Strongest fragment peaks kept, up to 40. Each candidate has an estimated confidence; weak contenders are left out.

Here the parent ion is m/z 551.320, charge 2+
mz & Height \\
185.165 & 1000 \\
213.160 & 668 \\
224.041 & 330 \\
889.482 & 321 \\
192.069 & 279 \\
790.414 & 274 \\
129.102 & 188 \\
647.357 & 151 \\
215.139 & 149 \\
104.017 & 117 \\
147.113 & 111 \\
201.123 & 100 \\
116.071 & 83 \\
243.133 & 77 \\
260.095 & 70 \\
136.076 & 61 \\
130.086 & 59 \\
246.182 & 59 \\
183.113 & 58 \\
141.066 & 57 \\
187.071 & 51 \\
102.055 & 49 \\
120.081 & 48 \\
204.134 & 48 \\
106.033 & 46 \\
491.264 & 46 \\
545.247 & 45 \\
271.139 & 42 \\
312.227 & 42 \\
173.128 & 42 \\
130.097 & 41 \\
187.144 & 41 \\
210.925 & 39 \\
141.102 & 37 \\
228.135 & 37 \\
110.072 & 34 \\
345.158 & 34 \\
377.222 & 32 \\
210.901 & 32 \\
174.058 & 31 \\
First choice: VLVE(+14.02)GVNMVK
Confidence: good
Calculated monoisotopic mass: 1100.6264 Da
Intensity explained: 65%
Bonds covered: 7 of 9
Protein: Large ribosomal subunit protein uL24 (rplX, P0CI78)
Position in protein: 33-42
Protein's organism: Bacillus subtilis
Precursor neutral mass: 1100.625 Da
Ion assignments:
* 129.102 = y1-H2O
* 130.086 = y1-NH3
* 147.113 = y1
* 185.165 = a2
* 213.160 = b2
* 215.139 = internal VE(+14.02)-CO
* 243.133 = internal VE(+14.02)
* 246.182 = y2
* 271.139 = internal GVN
* 312.227 = b3
* 345.158 = internal VNM
* 377.222 = y3
* 491.264 = y4
* 647.357 = y6
* 790.414 = y7
* 889.482 = y8

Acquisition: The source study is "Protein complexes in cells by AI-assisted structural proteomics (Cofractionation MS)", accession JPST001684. Species: Bacillus subtilis subsp. subtilis str. 168. Conditions of this sample: strain: 168. The enzyme used for digestion was trypsin. Spectra were acquired on Q Exactive.